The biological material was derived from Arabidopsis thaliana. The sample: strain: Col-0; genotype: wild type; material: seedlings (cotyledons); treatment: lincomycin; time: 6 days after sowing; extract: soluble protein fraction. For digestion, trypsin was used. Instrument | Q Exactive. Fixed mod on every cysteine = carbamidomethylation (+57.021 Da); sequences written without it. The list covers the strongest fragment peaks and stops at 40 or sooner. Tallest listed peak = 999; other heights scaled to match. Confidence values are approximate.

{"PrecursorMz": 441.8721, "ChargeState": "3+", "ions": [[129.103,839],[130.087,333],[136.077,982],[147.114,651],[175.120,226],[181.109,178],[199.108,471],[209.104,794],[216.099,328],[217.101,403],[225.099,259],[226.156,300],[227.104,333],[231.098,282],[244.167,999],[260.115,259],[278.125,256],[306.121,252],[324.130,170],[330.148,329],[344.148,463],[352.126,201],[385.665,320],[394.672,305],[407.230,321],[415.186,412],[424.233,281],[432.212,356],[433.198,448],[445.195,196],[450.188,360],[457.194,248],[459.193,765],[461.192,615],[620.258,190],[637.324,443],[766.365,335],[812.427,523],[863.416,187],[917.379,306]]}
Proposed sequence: HAS[Formyl]HPETEYPK 80%; alternatively [Formyl]-HASHPETEYPK 10%
These differ only in where the modification sits.
Neutral mass: 1322.594 Da
Assignments (top candidate): [(147.114, "y(1)"), (244.167, "y(2)"), (407.230, "y(3)"), (637.324, "y(5)"), (766.365, "y(6)"), (863.416, "y(7)"), (432.212, "y(7)(2+)"), (209.104, "b(2)"), (324.130, "b(3)"), (461.192, "b(4)"), (231.098, "b(4)(2+)"), (344.148, "b(6)(2+)"), (394.672, "b(7)(2+)"), (917.379, "b(8)"), (459.193, "b(8)(2+)"), (129.103, "y(1)-18"), (130.087, "y(1)-17"), (226.156, "y(2)-18"), (306.121, "b(3)-18"), (385.665, "b(7)-18(2+)"), (450.188, "b(8)-18(2+)"), (181.109, "a(2)"), (433.198, "a(4)"), (199.108, "int(PE-28)"), (227.104, "int(PE)"), (457.194, "int(PETE)"), (620.258, "int(PETEY)"), (136.077, "imm. Y")]